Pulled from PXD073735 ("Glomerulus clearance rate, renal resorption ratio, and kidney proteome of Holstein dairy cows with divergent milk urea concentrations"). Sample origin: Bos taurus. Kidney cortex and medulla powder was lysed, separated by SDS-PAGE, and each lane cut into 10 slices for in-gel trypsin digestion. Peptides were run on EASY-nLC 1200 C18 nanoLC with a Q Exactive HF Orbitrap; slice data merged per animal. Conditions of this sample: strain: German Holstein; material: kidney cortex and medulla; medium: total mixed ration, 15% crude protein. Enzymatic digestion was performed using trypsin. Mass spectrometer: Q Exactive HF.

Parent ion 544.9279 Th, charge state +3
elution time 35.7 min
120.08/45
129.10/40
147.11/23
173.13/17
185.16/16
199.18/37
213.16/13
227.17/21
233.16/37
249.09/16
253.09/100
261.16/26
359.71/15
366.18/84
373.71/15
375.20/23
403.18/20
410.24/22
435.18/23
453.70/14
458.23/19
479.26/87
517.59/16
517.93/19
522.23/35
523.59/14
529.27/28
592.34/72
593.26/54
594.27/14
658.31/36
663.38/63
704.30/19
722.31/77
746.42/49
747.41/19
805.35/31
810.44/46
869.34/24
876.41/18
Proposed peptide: DHLLLATM[Oxidation]EAM[Oxidation]NGGK
Assignment confidence: 99%
Other contenders: none
Modifications: oxidation on M8 and oxidation on M11
Theoretical neutral mass: 1631.7647 Da
Precursor error: -1.7 ppm
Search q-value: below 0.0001
Taxon: Bos taurus
Observed mass: 1631.762 Da
Fragment ions:
253.09	b_2
479.26	b_4
366.18	b_3
722.31	y_7
592.34	b_5
663.38	b_6
593.26	y_6
746.42	b_7-H2O
129.10	y_1-H2O
199.18	int LL-CO
658.31	y_7-CH4SO
522.23	y_5
805.35	y_8-CH4SO
529.27	y_6-CH4SO
261.16	y_3
869.34	y_8
375.20	y_4
435.18	y_8^2+
147.11	y_1
227.17	int LL
403.18	y_8-CH4SO^2+
704.30	y_7-H2O
458.23	y_5-CH4SO
249.09	int TM[Oxidation]
373.71	b_7-H2O^2+
523.59	precursor-CH4SO^3+